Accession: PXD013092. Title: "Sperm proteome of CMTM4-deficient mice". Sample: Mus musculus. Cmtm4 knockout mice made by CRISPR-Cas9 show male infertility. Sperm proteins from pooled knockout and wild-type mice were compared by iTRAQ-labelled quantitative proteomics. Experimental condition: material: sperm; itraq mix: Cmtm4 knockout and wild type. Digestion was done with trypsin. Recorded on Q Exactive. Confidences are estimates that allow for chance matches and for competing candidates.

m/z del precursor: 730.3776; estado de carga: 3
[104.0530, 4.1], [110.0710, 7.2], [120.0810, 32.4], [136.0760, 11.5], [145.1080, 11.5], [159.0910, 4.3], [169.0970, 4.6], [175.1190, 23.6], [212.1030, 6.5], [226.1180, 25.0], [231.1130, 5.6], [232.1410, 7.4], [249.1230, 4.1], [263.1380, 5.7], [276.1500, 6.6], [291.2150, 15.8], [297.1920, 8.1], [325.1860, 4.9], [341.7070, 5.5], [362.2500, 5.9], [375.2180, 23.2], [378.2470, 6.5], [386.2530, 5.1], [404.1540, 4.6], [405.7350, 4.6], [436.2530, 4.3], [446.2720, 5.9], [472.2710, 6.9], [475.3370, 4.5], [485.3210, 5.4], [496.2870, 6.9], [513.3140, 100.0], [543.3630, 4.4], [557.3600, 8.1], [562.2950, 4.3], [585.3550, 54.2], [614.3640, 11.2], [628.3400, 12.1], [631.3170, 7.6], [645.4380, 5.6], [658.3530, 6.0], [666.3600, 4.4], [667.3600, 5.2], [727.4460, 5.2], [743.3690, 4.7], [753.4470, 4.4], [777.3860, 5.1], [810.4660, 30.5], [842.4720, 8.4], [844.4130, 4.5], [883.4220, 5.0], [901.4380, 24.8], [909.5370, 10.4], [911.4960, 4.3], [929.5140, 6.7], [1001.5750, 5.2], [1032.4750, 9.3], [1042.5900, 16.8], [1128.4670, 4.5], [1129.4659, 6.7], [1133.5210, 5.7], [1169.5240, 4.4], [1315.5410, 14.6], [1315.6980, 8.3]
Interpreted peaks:
* 175.12 = y1 +R
* 513.31 = y4 +PQI
* 628.34 = y5 +D
* 743.37 = y6 +D
* 844.41 = y7 +T
* 901.44 = y8 +G
* 1032.48 = y9 +M
* 1133.52 = y10 +T
* 276.15 = b1 +[iTRAQ4plex]-M
* 375.22 = b2 +V
* 472.27 = b3 +P
* 585.36 = b4 +I
* 753.45 = b6 +PA
* 810.47 = b7 +G
* 909.54 = b8 +V
* 496.29 = y4-NH3
* 883.42 = y8-H2O
* 557.36 = a4
* 169.10 = int PA
* 226.12 = int PQ
* 231.11 = int FT-H2O
* 249.12 = int FT
* 325.19 = int PAGV
* 436.25 = int PIPAG
* 104.05 = imm(M)
* 120.08 = imm(F)
* 145.11 = tag ion
Peptide: [iTRAQ4plex]-MVPIPAGVFTMGTDDPQIR (prob. 99%)
Mods: an iTRAQ 4-plex tag on the N-terminus; Chemical formula: C94[13C]3H157N24[15N]O28S2; Calculated monoisotopic mass: 2188.1142 Da; Matched intensity: 63%; Bond coverage: 15 of 18; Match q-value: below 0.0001; Protein match: Formylglycine-generating enzyme (Sumf1, Q8R0F3); Position in protein: 89-107; Species: Mus musculus; Measured neutral mass: 2188.111 Da; Stretches of unproven order: P5-A6, P16-I18